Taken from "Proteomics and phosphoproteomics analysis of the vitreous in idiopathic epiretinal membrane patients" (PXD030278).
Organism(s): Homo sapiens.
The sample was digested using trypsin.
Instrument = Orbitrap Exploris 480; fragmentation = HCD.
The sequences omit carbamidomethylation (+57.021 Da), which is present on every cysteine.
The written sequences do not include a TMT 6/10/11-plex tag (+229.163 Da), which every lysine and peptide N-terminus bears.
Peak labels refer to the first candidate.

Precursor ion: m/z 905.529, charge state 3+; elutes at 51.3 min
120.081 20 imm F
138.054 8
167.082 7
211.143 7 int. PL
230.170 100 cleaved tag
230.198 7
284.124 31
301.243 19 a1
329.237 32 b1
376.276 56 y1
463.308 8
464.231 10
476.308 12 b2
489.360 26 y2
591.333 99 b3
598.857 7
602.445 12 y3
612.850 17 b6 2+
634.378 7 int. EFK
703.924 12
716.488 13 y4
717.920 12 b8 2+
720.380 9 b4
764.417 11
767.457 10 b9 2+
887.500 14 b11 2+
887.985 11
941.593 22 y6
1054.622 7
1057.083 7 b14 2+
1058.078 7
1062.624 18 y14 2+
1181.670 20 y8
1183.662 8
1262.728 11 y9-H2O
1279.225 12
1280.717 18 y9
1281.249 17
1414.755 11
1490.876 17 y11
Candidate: VFDEFKPLVE[-18.0106]EPQNLIK, uncertain; alternatively VFDEFKPLVEE[-18.0106]PQNLIK, uncertain
Protein match: Albumin (ALB, P02768)
Taxon: Homo sapiens
Observed mass: 2713.565 Da